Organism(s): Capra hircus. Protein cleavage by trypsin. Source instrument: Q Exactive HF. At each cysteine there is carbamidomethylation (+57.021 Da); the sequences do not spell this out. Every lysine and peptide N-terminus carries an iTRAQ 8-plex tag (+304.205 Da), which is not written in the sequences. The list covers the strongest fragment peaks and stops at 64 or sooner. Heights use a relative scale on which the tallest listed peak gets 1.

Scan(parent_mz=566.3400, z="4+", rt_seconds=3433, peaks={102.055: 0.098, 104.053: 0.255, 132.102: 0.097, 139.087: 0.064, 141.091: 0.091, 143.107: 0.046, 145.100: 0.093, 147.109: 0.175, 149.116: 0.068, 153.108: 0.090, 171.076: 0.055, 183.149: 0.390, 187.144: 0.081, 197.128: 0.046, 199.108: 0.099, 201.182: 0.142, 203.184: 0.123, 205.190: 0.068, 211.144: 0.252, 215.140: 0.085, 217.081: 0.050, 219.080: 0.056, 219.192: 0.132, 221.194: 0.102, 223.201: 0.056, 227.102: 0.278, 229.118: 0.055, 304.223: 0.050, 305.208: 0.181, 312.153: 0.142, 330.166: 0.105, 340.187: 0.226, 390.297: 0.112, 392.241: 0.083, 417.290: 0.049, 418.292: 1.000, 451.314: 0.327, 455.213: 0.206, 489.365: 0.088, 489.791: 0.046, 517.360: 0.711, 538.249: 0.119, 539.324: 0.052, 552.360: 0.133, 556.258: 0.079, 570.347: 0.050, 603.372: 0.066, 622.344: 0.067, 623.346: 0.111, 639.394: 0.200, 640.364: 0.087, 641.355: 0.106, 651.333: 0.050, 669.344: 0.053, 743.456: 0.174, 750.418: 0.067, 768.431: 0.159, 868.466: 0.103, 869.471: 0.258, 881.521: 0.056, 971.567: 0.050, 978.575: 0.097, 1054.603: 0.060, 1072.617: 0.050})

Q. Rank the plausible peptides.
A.
  LVPELDTIVPLESTK (near certain)

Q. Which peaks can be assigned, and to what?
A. 418.292: b(1), 517.360: b(2), 451.314: y(1), 340.187: int PEL, 455.213: int PELD, 639.394: y(3), 743.456: b(4), 768.431: y(4), 312.153: int LDT-H2O, 552.360: y(2), 390.297: a(1), 330.166: int LDT, 102.055: immonium E, 978.575: y(6), 489.365: a(2), 556.258: int PELDT, 750.418: y(4)-H2O, 1054.603: b(7)-H2O, 881.521: y(5), 669.344: int PELDTI, 539.324: y(7)++, 1072.617: b(7), 971.567: b(6), 489.791: y(6)++

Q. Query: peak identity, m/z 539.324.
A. m/z 539.324 is assigned as y(7)++, that is, the last 7 residues (VPLESTK), charge 2+.

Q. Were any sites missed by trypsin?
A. No missed cleavages.

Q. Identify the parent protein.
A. Propionyl-CoA carboxylase beta chain, mitochondrial (PCCB, A0A452FH10), residues 298 to 312; number of other genes with the same peptide: 10.

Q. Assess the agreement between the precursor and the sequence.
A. Calc. m/z 566.3409, error -1.5 ppm.